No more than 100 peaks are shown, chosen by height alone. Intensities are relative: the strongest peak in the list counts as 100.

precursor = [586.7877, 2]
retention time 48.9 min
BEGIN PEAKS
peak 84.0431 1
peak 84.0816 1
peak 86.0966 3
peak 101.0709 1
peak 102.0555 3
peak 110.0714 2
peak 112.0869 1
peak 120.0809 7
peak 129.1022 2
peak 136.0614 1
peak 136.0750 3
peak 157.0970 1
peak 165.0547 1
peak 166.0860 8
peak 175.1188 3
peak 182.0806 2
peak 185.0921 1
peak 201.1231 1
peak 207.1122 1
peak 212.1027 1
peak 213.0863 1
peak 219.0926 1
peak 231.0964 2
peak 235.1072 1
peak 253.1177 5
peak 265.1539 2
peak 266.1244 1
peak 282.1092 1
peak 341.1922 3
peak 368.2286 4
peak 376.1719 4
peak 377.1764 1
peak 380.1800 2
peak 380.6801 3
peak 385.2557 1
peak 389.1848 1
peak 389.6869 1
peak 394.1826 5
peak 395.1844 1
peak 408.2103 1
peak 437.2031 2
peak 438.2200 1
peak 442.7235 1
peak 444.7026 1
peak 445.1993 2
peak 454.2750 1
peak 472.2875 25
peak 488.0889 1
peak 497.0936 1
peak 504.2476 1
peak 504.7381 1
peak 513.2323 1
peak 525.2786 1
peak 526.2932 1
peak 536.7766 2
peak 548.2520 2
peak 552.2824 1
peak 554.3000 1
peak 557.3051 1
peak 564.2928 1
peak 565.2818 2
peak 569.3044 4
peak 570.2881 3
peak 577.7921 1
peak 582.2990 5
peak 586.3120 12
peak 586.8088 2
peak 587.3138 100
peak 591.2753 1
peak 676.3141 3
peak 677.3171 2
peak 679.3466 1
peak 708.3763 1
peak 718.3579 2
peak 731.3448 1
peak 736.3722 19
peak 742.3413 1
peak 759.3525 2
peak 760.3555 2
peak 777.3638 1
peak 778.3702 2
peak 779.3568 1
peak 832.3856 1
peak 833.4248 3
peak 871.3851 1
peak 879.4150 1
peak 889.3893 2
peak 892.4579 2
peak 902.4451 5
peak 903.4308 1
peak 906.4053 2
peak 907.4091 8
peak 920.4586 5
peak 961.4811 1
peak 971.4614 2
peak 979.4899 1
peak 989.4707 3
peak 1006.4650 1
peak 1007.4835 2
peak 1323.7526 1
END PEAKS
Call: SPRPSGPGPSSF
Conf.: 0.99
Formula: C51H77N15O17 | Monoisotopic mass: 1171.5622 Da | Precursor mass error: -1.1 ppm | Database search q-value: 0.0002 | Source protein: Msx2-interacting protein (SPEN, Q96T58) | Taxon: Homo sapiens
Peak annotations:
- 166.09: y1
- 253.12: y2
- 437.20: y4
- 591.28: y6
- 832.39: y9
- 185.09: b2
- 341.19: b3
- 525.28: b5
- 582.30: b6
- 679.35: b7
- 736.37: b8
- 833.42: b9
- 920.46: b10
- 1007.48: b11
- 504.25: b11++
- 235.11: y2-H2O
- 971.46: y10-NH3
- 564.29: b6-H2O
- 718.36: b8-H2O
- 408.21: b9-H2O++
- 902.45: b10-H2O
- 903.43: b10-NH3
- 989.47: b11-H2O
- 157.10: a2
- 554.30: a6
- 708.38: a8
- 892.46: a10
- 979.49: a11
- 212.10: int GPG
- 112.09: Imm-R-NH3
- 120.08: Imm-F

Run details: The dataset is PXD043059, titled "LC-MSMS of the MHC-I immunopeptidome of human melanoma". organism=Homo sapiens. Sample conditions: extract: MHC class I immunoprecipitated peptides. The peptides were analyzed without enzymatic digestion. The experiment used orbitrap as its mass spectrometer.